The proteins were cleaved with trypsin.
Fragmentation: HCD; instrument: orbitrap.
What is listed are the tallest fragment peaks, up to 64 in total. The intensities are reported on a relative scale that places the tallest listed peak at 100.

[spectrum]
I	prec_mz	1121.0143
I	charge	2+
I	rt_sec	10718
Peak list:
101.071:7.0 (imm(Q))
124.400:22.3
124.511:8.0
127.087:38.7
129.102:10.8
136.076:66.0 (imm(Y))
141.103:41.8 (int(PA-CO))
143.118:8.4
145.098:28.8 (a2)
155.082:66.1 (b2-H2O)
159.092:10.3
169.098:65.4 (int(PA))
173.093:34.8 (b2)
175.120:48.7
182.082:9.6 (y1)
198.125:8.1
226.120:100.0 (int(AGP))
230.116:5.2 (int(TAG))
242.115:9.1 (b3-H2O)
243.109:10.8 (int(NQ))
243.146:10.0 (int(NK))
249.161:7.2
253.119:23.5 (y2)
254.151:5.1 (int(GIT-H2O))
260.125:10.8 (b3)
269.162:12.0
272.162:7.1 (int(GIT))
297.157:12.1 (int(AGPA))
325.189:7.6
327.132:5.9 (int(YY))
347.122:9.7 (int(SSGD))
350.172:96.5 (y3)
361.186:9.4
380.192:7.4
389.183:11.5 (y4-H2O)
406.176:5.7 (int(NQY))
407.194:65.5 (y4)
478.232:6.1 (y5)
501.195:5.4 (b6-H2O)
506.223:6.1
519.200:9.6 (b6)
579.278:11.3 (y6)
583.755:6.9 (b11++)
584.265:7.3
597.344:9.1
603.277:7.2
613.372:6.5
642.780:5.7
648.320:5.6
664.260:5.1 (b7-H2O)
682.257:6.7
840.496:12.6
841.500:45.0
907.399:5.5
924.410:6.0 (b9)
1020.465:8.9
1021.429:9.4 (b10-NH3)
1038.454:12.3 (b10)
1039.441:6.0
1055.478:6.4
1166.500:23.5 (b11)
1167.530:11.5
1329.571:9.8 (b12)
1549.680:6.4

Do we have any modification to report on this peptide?
Negative.

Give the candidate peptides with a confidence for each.
TASSGDYNKNQYYGITAGPAY (0.99)

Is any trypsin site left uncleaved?
1 in total, after K9.

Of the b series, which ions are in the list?
b2, b3, b6, b9, b10, b11 and b12.